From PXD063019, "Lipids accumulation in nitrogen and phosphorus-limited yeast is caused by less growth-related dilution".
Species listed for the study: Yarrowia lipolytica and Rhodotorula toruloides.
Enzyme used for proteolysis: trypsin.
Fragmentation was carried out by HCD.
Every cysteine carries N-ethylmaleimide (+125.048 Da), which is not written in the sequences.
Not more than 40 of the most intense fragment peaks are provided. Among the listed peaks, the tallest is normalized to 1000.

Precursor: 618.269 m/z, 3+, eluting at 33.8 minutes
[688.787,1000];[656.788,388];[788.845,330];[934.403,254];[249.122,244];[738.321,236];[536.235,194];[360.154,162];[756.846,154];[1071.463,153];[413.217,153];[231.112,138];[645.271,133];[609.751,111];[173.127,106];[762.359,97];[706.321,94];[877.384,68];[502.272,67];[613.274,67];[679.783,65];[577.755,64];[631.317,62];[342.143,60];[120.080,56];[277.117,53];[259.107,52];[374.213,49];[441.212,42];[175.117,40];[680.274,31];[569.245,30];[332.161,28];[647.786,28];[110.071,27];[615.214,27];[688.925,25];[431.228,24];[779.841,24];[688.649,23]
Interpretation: EFTVSAM[Oxidation]HGDMEQAQR (confidence 99%)
Intensity explained: 86% | Measured neutral mass: 1851.785 Da
Identified fragments:
688.79 y12++
656.79 y12-CH4SO++
788.85 y14++
934.40 y8+
249.12 a2+
738.32 y13++
536.24 y9++
360.15 b3-H2O+
756.85 y14-CH4SO++
1071.46 y9+
645.27 y11++
609.75 y10++
762.36 y6+
706.32 y13-CH4SO++
877.38 y7+
502.27 y4+
613.27 y11-CH4SO++
679.78 y12-H2O++
577.76 y10-CH4SO++
631.32 y5+
120.08 Imm-F
277.12 b2+
259.11 b2-H2O+
374.21 y3+
175.12 y1+
680.27 y12-NH3++
110.07 Imm-H
779.84 y14-H2O++